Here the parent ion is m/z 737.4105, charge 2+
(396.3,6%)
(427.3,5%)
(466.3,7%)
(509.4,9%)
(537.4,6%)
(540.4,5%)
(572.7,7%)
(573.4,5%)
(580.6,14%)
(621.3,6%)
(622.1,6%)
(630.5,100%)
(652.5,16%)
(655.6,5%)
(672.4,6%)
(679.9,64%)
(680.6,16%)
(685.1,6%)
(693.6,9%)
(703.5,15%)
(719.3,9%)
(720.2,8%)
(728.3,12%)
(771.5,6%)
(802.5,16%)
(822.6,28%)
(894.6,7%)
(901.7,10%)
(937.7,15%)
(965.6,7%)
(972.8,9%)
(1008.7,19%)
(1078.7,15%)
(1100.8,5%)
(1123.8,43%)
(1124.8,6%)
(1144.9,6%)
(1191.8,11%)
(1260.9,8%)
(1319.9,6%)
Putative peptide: DVK(+8.01)DADEIALIQK(+8.01)
Reliability: 99%
Formula: C51[13C]12H108N12[15N]4O23 | Share of listed intensity explained: 69% | Protein: Proline dipeptidase (NWMN_1434, A0A0H3KCW8) | Taxon: Staphylococcus aureus | Observed mass: 1472.806 Da
Labelled peaks: y3 396.3 | b4 466.3 | y4 509.4 | b5 537.4 | y5 580.6 | y11^2+ 630.5 | b6 652.5 | y12^2+ 679.9 | y6 693.6 | y7 822.6 | b8 894.6 | y8 937.7 | b9 965.6 | y9 1008.7 | b10 1078.7 | y10 1123.8 | y10 isotope 1124.8 | b11 1191.8 | b12 1319.9

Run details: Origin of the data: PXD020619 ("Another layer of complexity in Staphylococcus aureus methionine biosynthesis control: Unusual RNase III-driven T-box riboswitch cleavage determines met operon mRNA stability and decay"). This sample is of Staphylococcus aureus subsp. aureus str. Newman origin. Cleavage enzyme: trypsin. Ions fragmented via CID. Low-resolution MS/MS; allow 0.5 m/z on fragment masses.